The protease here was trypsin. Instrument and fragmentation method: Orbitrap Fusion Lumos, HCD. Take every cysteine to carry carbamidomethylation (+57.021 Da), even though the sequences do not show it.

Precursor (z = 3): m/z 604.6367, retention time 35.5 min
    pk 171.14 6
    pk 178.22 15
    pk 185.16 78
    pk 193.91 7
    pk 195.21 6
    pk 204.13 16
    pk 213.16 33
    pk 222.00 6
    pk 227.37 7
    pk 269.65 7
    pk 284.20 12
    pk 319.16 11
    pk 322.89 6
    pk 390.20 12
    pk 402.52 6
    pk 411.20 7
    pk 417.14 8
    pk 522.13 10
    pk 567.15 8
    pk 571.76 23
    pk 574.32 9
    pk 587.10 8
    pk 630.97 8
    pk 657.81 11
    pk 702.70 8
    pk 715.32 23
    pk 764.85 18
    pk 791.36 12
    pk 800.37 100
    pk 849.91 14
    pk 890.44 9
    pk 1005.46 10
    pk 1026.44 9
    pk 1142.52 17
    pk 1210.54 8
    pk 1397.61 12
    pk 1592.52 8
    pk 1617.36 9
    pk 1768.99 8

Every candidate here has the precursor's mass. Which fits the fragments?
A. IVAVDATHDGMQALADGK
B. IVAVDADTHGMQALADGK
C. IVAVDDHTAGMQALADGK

Chosen: A (IVAVDATHDGMQALADGK). The counts of b and y ions that match are 15 for A, 12 for B and 12 for C.

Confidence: 99%
Assignments:
185.16	a2
204.13	y2
213.16	b2
284.20	b3
319.16	y3
390.20	y4
571.76	y11 2+
574.32	y6
657.81	y13 2+
715.32	y14 2+
764.85	y15 2+
791.36	y16-H2O 2+
800.37	y16 2+
849.91	y17 2+
890.44	y9
1005.46	y10
1142.52	y11